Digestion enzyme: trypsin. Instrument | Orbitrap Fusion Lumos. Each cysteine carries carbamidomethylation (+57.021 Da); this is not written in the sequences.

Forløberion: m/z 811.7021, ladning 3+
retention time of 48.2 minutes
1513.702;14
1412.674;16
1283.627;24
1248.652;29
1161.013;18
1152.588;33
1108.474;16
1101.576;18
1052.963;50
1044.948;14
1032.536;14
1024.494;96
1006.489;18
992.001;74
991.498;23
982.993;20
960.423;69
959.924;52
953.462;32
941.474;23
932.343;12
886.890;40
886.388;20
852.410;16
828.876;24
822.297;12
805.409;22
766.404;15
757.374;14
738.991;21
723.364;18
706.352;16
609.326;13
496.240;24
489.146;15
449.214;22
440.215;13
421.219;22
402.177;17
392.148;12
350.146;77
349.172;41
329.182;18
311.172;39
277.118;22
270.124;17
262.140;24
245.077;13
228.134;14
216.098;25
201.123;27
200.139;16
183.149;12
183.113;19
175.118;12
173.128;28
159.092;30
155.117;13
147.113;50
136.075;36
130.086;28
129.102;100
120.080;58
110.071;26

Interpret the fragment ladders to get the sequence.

Taking the precursor at m/z 811.7021 with its charge of 3+, we get a neutral mass of 2432.084 Da.

y ladder as read from the C-terminus, with water plus a proton (19.018) as the base:
y1 147.113: +128.095 = K
y2 262.140: +115.027 = D
y3 349.172: +87.032 = S
y4 496.240: +147.068 = F
y5 609.326: +113.086 = L/I
y6 723.364: +114.038 = N
y7 852.410: +129.046 = E
y8 953.462: +101.052 = T
y9 1024.494: +71.032 = A
y10 1152.588: +128.094 = K
y11 1283.627: +131.039 = M
y12 1412.674: +129.047 = E
What remains between the final y ion and the whole peptide (MH+)? 1020.42 = a gap, not read here

b ions: N-terminus first, starting mass one proton (1.007):
b2 201.123: +200.116 = possibly L/I + S, or T + V
b3 329.182: +128.059 = Q

Joining the ladders at b 329.182 and y 1412.674: 692.24 = a gap, not read here

Combined: [200.116]Q[692.24]EMKATENLFSDK. These steps give only the mass of each gap. L stands for leucine or isoleucine, which have the same mass.

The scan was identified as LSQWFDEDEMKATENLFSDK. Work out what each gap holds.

LS accounts for the 200.116 gap (calc. 200.116).
WFDED accounts for the 692.24 gap (calc. 692.244).
The whole peptide comes to 2432.084 Da, against 2432.084 measured.

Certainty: 0.99
Explained peaks:
* 120.080 = F immonium
* 129.102 = y1-H2O
* 130.086 = y1-NH3
* 147.113 = y1
* 159.092 = W immonium
* 173.128 = a2
* 183.113 = b2-H2O
* 200.139 = int. KA
* 201.123 = b2
* 216.098 = int. SQ
* 228.134 = int. NL
* 245.077 = int. DE
* 262.140 = y2
* 311.172 = b3-H2O
* 329.182 = b3
* 349.172 = y3
* 392.148 = int. FDE
* 402.177 = int. SQW
* 489.146 = int. DEDE
* 496.240 = y4
* 609.326 = y5
* 723.364 = y6
* 828.876 = y14²⁺
* 852.410 = y7
* 886.388 = y15²⁺
* 886.890 = y15²⁺ isotope
* 953.462 = y8
* 959.924 = y16²⁺
* 960.423 = b16-H2O²⁺
* 1006.489 = y9-H2O
* 1024.494 = y9
* 1052.963 = y17²⁺
* 1108.474 = y18-NH3²⁺
* 1152.588 = y10
* 1283.627 = y11
* 1412.674 = y12